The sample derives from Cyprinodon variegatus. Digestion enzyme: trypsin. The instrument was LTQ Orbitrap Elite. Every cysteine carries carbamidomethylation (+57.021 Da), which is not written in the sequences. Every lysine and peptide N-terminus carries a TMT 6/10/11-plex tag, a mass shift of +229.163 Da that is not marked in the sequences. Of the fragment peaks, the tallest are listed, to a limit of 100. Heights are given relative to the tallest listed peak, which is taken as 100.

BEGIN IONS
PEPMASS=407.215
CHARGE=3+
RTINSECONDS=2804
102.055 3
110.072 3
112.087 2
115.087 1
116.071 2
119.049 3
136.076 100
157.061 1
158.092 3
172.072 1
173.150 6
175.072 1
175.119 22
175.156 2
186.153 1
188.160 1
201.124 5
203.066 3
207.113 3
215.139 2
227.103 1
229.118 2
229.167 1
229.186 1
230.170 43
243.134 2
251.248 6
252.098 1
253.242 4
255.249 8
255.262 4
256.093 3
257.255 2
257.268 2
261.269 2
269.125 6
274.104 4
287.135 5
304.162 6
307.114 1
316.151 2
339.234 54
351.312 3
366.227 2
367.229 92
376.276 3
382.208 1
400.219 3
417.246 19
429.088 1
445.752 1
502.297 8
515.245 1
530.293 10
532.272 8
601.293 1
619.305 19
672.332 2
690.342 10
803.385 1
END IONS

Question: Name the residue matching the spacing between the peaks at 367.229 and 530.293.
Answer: For a gap of 163.064, the match is tyrosine (Y), with residue mass 163.063.

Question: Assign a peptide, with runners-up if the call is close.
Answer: HYASDLER 99%

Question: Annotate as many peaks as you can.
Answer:
175.119 → y1
304.162 → y2
417.246 → y3
532.272 → y4
619.305 → y5
690.342 → y6
367.229 → b1
530.293 → b2
803.385 → b5
158.092 → y1-NH3
287.135 → y2-NH3
400.219 → y3-NH3
515.245 → y4-NH3
601.293 → y5-H2O
672.332 → y6-H2O
339.234 → a1
502.297 → a2
175.072 → internal SD-CO
201.124 → internal DL-CO
203.066 → internal SD
215.139 → internal LE-CO
229.118 → internal DL
243.134 → internal LE
256.093 → internal ASD-H2O
274.104 → internal ASD
316.151 → internal SDL
102.055 → imm E
110.072 → imm H
112.087 → imm R-NH3
136.076 → imm Y
230.170 → whole tag